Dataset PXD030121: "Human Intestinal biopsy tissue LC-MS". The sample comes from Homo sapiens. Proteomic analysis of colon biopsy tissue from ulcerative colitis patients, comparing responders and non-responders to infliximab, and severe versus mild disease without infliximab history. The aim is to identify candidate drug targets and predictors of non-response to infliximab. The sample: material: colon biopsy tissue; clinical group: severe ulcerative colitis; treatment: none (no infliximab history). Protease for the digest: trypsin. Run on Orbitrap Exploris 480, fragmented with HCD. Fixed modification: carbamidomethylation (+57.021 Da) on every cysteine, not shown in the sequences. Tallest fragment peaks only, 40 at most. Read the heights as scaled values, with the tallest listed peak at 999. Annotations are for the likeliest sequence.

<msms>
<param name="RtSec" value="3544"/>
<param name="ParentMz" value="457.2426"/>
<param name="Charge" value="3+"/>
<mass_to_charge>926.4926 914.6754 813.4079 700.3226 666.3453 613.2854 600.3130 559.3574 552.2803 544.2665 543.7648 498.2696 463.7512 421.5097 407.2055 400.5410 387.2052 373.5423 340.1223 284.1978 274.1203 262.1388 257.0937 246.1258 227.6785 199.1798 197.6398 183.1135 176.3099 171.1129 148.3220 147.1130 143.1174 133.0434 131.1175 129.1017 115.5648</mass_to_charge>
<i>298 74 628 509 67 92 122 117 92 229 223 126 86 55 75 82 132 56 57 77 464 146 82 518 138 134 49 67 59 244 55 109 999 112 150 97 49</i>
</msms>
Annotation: y(1) +K 147.1130, y(2) +D 262.1388, y(4) +HV 498.2696, y(5) +D 613.2854, y(6) +S 700.3226, y(7) +L 813.4079, y(7)++ 407.2055, y(8) +L 926.4926, y(8)++ 463.7512, y(9)++ +C 543.7648, y(10)++ +L 600.3130, y(10)+++ 400.5410, b(2) +GL 171.1129, b(3) +L 284.1978, y(1)-H2O 129.1017, a(2) 143.1174, int LC-CO 246.1258, int LC 274.1203, int SDH 340.1223, int LLC 387.2052, imm(C(cam)) 133.0434, y(9)++ isotope 544.2665
Call: GLLCLLSDHVDK - confident
PTMs: only the fixed ones; Formula: C59H100N16O19S; Calculated mass: 1368.7071 Da; Error: -0.8 ppm; Explained intensity: 81%; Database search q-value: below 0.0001; Source protein: Glyoxylate reductase/hydroxypyruvate reductase (GRHPR, Q9UBQ7); Protein's organism: Homo sapiens; Precursor neutral mass: 1368.706 Da; Residues whose order the peaks leave open: G1-L2, H9-V10